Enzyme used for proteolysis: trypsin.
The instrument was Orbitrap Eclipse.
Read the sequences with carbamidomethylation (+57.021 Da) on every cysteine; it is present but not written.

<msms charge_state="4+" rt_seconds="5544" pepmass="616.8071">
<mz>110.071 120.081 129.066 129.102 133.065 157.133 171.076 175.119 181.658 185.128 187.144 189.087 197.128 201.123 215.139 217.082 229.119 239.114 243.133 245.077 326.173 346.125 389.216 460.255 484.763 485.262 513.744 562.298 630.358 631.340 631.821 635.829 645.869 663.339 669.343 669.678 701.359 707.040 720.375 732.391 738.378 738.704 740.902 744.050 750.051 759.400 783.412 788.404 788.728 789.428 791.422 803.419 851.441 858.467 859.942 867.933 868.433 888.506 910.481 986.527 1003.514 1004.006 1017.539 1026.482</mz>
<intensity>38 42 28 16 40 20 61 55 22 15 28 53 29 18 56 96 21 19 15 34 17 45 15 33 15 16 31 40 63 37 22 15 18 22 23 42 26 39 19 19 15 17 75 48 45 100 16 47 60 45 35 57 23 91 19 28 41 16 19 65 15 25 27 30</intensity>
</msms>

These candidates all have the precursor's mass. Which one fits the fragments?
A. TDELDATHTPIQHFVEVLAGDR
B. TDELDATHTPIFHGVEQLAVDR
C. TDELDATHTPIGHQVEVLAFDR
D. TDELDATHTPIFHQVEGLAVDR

The answer is D. The b and y ions that match come to 16 for A, 17 for B, 13 for C and 20 for D.

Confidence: very strong, 99%
Fragment matches:
| m/z | ion |
|---|---|
| 110.071 | immonium H |
| 120.081 | immonium F |
| 157.133 | LA-28 internal |
| 175.119 | y1 |
| 185.128 | LA internal |
| 189.087 | a2 |
| 201.123 | LD-28 internal |
| 215.139 | EL-28 internal |
| 217.082 | b2 |
| 229.119 | LD internal |
| 239.114 | TH internal |
| 243.133 | EL internal |
| 245.077 | DE internal |
| 346.125 | b3 |
| 389.216 | y3 |
| 460.255 | y4 |
| 484.763 | y9-18^2 |
| 485.262 | y9-17^2 |
| 562.298 | y10^2 |
| 630.358 | y6 |
| 635.829 | y11^2 |
| 669.343 | y18^3 |
| 669.678 | y18^3+i |
| 707.040 | y19^3 |
| 732.391 | y13-17^2 |
| 740.902 | y13^2 |
| 750.051 | y20^3 |
| 759.400 | y7 |
| 788.404 | y21^3 |
| 791.422 | y14^2 |
| 851.441 | y15-17^2 |
| 858.467 | y8 |
| 859.942 | y15^2 |
| 910.481 | y16^2 |
| 986.527 | y9 |
| 1003.514 | y18^2 |